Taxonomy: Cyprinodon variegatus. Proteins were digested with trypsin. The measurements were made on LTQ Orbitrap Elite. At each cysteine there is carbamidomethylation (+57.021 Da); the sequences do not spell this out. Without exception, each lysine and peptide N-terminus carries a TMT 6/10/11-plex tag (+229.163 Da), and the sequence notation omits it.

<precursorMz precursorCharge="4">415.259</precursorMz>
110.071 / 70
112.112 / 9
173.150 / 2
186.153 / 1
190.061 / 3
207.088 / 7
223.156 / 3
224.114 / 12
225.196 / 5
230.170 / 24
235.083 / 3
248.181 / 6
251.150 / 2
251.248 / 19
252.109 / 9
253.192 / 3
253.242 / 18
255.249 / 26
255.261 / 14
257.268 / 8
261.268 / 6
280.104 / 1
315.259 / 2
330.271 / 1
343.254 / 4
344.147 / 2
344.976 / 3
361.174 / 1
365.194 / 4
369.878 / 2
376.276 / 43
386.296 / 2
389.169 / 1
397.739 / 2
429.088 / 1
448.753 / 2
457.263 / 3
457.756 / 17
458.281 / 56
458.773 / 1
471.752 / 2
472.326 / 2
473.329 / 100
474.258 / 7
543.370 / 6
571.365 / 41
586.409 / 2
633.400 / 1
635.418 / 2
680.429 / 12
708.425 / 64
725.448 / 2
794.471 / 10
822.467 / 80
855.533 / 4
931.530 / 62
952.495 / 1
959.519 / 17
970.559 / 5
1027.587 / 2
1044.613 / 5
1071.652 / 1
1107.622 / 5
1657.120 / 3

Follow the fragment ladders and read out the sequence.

Neutral mass 1657.007 Da (precursor m/z 415.259, 4+).

y series, reading in from the C-terminus, initial value water plus a proton (19.018):
y1 376.276: +357.258 = K(+229.16)
y2 473.329: +97.053 = P
y3 586.409: +113.080 = L/I
Going from the last y ion to the whole peptide (MH+): 1071.61 = a gap of unknown composition

b ladder (N-terminus first), start = proton (1.007):
b1 343.254: +342.247 = L/I with the terminal +229.16
b2 458.281: +115.027 = D
b3 571.365: +113.084 = L/I
b4 708.425: +137.060 = H
b5 822.467: +114.042 = N
b6 959.519: +137.052 = H

Given the precursor mass, the b ion at 959.519 and the y ion at 586.409 break bonds that are 113.09 apart: L/I

The peptide matched here is IDIHNHILPK; its mass is calculated as 1657.008 Da. Telling L from I takes more than these masses.

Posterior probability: 99%
Ion assignments:
- 473.329: y2
- 822.467: b5
- 110.071: imm(H)
- 708.425: b4
- 931.530: a6
- 458.281: b2
- 376.276: y1
- 571.365: b3
- 230.170: tag ion
- 959.519: b6
- 680.429: a4
- 224.114: int(HN-CO)
- 794.471: a5
- 252.109: int(HN)
- 543.370: a3
- 365.194: int(IHN)
- 343.254: b1
- 223.156: int(IH-CO)
- 251.150: int(IH)
- 586.409: y3
- 315.259: a1
- 471.752: b6-NH3(2+)
- 389.169: int(HNH)